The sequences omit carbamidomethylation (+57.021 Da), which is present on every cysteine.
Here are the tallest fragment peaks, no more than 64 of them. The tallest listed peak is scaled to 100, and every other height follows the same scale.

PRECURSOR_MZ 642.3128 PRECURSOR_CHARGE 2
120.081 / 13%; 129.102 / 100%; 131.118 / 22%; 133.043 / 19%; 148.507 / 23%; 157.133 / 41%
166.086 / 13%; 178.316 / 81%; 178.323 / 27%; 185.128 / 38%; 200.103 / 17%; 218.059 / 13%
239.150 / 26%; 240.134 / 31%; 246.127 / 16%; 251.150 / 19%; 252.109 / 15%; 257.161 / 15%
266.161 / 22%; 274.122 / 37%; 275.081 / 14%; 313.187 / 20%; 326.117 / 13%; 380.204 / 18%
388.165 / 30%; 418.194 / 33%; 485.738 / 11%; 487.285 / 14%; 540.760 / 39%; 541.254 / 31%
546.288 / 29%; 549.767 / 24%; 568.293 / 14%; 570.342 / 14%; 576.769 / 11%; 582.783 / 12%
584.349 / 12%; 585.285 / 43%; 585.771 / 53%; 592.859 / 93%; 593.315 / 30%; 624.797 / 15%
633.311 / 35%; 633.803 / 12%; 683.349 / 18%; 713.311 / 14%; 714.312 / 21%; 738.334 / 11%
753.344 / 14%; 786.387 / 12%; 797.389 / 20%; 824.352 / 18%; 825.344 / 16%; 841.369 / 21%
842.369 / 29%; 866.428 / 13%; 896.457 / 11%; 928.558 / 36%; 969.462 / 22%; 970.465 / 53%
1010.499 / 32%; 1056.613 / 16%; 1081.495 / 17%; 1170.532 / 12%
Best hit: ICNVNHKPSNT
Reliability: confident
Elemental formula: C52H86N18O18S; Calculated mass: 1282.6088 Da; Share of listed intensity explained: 27%; Cleavages seen: 8 of 10; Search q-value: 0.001; Measured neutral mass: 1282.611 Da
Assignments: 418.19 -> y4; 546.29 -> y5; 683.35 -> y6; 797.39 -> y7; 896.46 -> y8; 1010.50 -> y9; 1170.53 -> y10; 585.77 -> y10^2; 274.12 -> b2; 388.17 -> b3; 738.33 -> b6; 866.43 -> b7; 582.78 -> b10^2; 576.77 -> y10-18^2; 246.13 -> a2; 633.31 -> precursor-18^2; 633.80 -> precursor-17^2; 313.19 -> int. KPS; 380.20 -> int. NHK; 133.04 -> imm. C(cam)

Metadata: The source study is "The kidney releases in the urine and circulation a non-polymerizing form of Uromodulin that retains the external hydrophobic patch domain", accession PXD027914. Sample origin: Homo sapiens. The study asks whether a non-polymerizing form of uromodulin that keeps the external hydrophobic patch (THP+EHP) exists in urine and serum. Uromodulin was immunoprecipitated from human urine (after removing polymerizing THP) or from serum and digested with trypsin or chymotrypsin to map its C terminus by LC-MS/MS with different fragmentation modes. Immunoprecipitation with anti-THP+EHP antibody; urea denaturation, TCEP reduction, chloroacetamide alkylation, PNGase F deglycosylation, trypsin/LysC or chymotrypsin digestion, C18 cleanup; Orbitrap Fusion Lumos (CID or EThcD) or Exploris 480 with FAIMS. Recorded for this sample: method: Orbitrap Fusion Lumos, chymotrypsin digest, EThcD. The sample was digested using chymotrypsin. Fragmented by HCD.